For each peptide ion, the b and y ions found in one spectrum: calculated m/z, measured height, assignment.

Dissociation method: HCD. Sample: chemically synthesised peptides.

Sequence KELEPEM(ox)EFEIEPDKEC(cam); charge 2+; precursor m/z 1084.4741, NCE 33
179.048  11 <y1>,
258.145  23 <b2>,
308.091  4 <y2>,
371.229  17 <b3>,
436.186  34 <y3>,
500.271  47 <b4>,
551.213  9 <y4>,
597.324  2 <b5>,
648.266  100 <y5>,
726.367  7 <b6>,
760.845  1 <b12^2>,
777.308  13 <y6>,
834.842  2 <y13^2>,
873.402  3 <b7>,
890.392  8 <y7>,
1002.445  4 <b8>,
1019.435  4 <y8>,
1149.513  3 <b9>,
1278.556  4 <b10>,
1391.640  2 <b11>,
1520.682  3 <b12>

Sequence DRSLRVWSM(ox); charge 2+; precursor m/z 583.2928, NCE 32
166.053  32 <y1>,
253.085  33 <y2>,
272.135  10 <b2>,
314.680  14 <b5^2>,
359.167  4 <b3>,
364.214  4 <b6^2>,
439.165  7 <y3>,
457.254  10 <b7^2>,
500.770  20 <b8^2>,
525.779  100 <y8^2>,
628.353  3 <b5>,
694.334  3 <y5>,
807.418  6 <y6>,
894.450  14 <y7>,
1000.532  4 <b8>

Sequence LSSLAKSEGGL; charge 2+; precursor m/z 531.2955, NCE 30
132.102  28 <y1>,
189.123  16 <y2>,
201.123  60 <b2>,
246.145  8 <y3>,
288.155  12 <b3>,
375.187  1 <y4>,
387.721  4 <y8^2>,
401.239  2 <b4>,
431.237  3 <y9^2>,
462.219  6 <y5>,
465.748  6 <b10^2>,
472.277  3 <b5>,
474.753  3 <y10^2>,
590.314  35 <y6>,
661.352  100 <y7>,
687.404  2 <b7>,
774.436  29 <y8>,
816.446  4 <b8>,
861.468  86 <y9>,
873.468  4 <b9>,
930.489  13 <b10>,
948.500  54 <y10>

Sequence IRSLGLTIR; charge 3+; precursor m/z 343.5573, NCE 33
175.119  55 <y1>,
179.116  1 <b3^2>,
195.129  3 <y3^2>,
270.192  17 <b2>,
288.203  38 <y2>,
357.224  24 <b3>,
371.235  3 <b7^2>,
389.251  100 <y3>,
458.290  4 <y8^2>,
470.309  9 <b4>,
502.335  10 <y4>,
527.330  95 <b5>,
559.356  17 <y5>,
640.414  6 <b6>

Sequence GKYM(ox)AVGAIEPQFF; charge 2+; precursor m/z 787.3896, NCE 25
166.086  6 <y1>,
186.124  3 <b2>,
313.155  46 <y2>,
441.213  5 <y3>,
496.222  4 <b4>,
518.760  2 <b10^2>,
538.266  100 <y4>,
567.260  8 <b5>,
631.316  13 <b12^2>,
666.328  25 <b6>,
667.309  14 <y5>,
704.850  18 <b13^2>,
723.349  4 <b7>,
780.393  1 <y6>,
794.387  10 <b8>,
907.471  22 <b9>,
908.451  12 <y8>,
1007.520  2 <y9>,
1036.513  66 <b10>,
1133.566  1 <b11>,
1261.625  20 <b12>

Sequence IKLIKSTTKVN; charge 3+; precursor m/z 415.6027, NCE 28
133.061  18 <y1>,
232.129  9 <y2>,
242.186  30 <b2>,
281.663  1 <y5^2>,
298.728  6 <b5^2>,
325.179  3 <y6^2>,
342.244  4 <b6^2>,
355.270  20 <b3>,
360.224  7 <y3>,
389.227  45 <y7^2>,
445.769  18 <y8^2>,
461.272  14 <y4>,
468.354  5 <b4>,
502.311  100 <y9^2>,
507.340  1 <b9^2>,
556.874  4 <b10^2>,
562.320  11 <y5>,
566.358  86 <y10^2>,
596.449  3 <b5>,
649.352  24 <y6>,
777.446  17 <y7>,
890.531  4 <y8>,
1003.615  1 <y9>

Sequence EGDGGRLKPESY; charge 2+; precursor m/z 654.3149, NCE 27
182.081  10 <y1>,
187.071  2 <b2>,
269.113  18 <y2>,
302.098  2 <b3>,
398.156  2 <y3>,
455.741  8 <b9^2>,
495.209  72 <y4>,
503.769  52 <y9^2>,
520.262  23 <b10^2>,
561.283  5 <y10^2>,
563.778  31 <b11^2>,
572.242  5 <b6>,
589.794  25 <y11^2>,
623.304  7 <y5>,
685.326  6 <b7>,
736.388  2 <y6>,
813.421  100 <b8>,
910.474  4 <b9>,
949.510  2 <y8>,
1006.532  4 <y9>,
1039.517  11 <b10>,
1121.559  2 <y10>,
1126.549  2 <b11>

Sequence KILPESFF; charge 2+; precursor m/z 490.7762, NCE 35
166.086  100 <y1>,
242.186  4 <b2>,
313.155  18 <y2>,
355.270  33 <b3>,
400.187  2 <y3>,
452.323  2 <b4>,
581.366  7 <b5>,
626.282  13 <y5>,
668.398  17 <b6>,
739.366  1 <y6>,
815.466  11 <b7>